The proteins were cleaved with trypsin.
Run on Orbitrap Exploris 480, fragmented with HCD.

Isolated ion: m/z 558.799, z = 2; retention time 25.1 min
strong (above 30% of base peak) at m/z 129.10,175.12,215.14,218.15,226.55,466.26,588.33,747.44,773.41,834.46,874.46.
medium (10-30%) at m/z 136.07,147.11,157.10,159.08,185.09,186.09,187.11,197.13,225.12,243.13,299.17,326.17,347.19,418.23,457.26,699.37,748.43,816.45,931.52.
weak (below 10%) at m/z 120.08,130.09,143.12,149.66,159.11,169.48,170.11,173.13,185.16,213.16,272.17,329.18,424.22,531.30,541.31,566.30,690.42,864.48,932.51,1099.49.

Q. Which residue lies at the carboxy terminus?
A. Lysine [K].

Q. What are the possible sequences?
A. ELTGQGLAEAK, probability 0.99

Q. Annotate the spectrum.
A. 129.10 -> y1-H2O; 130.09 -> y1-NH3; 147.11 -> y1; 215.14 -> a2; 218.15 -> y2; 225.12 -> b2-H2O; 243.13 -> b2; 299.17 -> internal-QGL; 326.17 -> b3-H2O; 329.18 -> y3-H2O; 347.19 -> y3; 418.23 -> y4; 588.33 -> y6; 773.41 -> y8; 874.46 -> y9

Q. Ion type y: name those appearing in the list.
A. y1, y2, y3, y4, y6, y8 and y9.

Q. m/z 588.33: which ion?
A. That peak, m/z 588.33, is y6: the last 6 residues (GLAEAK), charge 1+.

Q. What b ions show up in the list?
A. b2.

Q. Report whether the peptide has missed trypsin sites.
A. There are none.